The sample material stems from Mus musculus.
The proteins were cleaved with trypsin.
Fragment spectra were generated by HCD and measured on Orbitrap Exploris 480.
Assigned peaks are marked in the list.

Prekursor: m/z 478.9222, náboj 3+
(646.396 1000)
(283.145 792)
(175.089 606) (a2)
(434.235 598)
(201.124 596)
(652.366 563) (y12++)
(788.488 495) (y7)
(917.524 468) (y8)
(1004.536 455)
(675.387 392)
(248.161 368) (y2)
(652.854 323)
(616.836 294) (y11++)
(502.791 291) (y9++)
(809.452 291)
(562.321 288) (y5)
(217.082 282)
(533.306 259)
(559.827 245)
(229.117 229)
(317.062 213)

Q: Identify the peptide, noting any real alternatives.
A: MADLSELLKEGTK (confidence 99%)

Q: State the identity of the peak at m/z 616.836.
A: The ion y11++ accounts for m/z 616.836: the last 11 residues (DLSELLKEGTK), charge 2+.

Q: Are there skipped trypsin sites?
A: 1 in total, after K9.

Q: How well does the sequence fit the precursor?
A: Compared with the calculated m/z (478.9218), the error amounts to +0.8 ppm.

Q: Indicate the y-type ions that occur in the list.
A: y2, y5, y7, y8, y9, y11 and y12.